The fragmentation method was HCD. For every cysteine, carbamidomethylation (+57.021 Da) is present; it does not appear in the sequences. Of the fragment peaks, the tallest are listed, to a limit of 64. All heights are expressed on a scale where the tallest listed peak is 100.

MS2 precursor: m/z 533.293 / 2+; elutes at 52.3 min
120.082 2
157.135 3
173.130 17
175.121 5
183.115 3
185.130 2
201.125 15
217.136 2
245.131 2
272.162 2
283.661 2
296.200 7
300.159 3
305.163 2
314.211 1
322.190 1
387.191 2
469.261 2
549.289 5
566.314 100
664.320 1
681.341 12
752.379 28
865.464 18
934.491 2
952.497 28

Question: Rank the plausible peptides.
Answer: ISIADPFFR (0.99)

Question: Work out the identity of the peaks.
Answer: Imm-F at 120.082 | internal IA-CO at 157.135 | a2 at 173.130 | y1 at 175.121 | b2-H2O at 183.115 | internal IA at 185.130 | b2 at 201.125 | internal PF-CO at 217.136 | internal PF at 245.131 | internal SIA at 272.162 | y4(2+) at 283.661 | b3-H2O at 296.200 | internal IAD at 300.159 | y2-NH3 at 305.163 | b3 at 314.211 | y2 at 322.190 | internal SIAD at 387.191 | y3 at 469.261 | y4-NH3 at 549.289 | y4 at 566.314 | y5-NH3 at 664.320 | y5 at 681.341 | y6 at 752.379 | y7 at 865.464 | y8-H2O at 934.491 | y8 at 952.497

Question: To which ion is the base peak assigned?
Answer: The identity of the m/z 566.314 peak is y4: the last 4 residues (PFFR), charge 1+.

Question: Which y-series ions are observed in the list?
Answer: y1, y2, y3, y4, y5, y6, y7 and y8.

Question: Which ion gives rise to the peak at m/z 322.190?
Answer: The peak at m/z 322.190 is assigned to y2, which represents the last 2 residues (FR), charge 1+.